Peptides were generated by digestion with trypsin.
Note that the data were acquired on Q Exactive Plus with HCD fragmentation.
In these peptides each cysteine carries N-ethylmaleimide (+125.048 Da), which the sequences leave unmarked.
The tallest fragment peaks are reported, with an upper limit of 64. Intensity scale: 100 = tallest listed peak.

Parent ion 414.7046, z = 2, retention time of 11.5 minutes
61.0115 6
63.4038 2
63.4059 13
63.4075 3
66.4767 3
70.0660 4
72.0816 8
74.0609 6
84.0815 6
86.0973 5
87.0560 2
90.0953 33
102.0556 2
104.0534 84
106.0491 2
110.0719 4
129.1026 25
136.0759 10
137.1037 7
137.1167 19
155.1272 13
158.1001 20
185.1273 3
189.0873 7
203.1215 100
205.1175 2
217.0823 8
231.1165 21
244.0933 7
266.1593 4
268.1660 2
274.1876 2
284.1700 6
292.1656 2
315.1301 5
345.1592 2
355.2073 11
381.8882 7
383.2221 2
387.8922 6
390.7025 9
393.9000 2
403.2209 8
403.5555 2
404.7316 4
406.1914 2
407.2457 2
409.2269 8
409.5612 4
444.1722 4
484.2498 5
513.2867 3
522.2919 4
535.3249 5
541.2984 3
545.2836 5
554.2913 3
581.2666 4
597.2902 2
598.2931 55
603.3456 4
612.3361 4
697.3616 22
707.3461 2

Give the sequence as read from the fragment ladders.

The neutral mass calculated from the precursor m/z 414.7046 and charge 2+ is 827.395 Da.

Series: y; read from: C-terminus; start: water plus a proton (19.018):
y1 155.1272: +136.1094 = K(+8.01)
y2 284.1700: +129.0428 = E
y3 355.2073: +71.0373 = A
y4 484.2498: +129.0425 = E
y5 598.2931: +114.0433 = N
y6 697.3616: +99.0685 = V
Gap between the last y ion and the whole peptide (MH+): 131.04 = M

The b-ion series, read from the N-terminus, with a start of 1.007 (one proton):
b2 231.1165: +230.1092 = tentatively E + T, or M + V, order unknown
b3 345.1592: +114.0427 = N

Spectrum assigned to MVNEAEK(+8) (calc. 827.394 Da).

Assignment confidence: secure, 99%
What each peak is: 72.0816 immonium V, 87.0560 immonium N, 102.0556 immonium E, 104.0534 immonium M, 137.1167 y1-18, 155.1272 y1, 203.1215 a2, 231.1165 b2, 244.0933 internal NE, 266.1593 y2-18, 284.1700 y2, 315.1301 internal NEA, 345.1592 b3, 355.2073 y3, 406.1914 precursor-17^2+, 444.1722 internal NEAE, 484.2498 y4, 581.2666 y5-17, 598.2931 y5, 697.3616 y6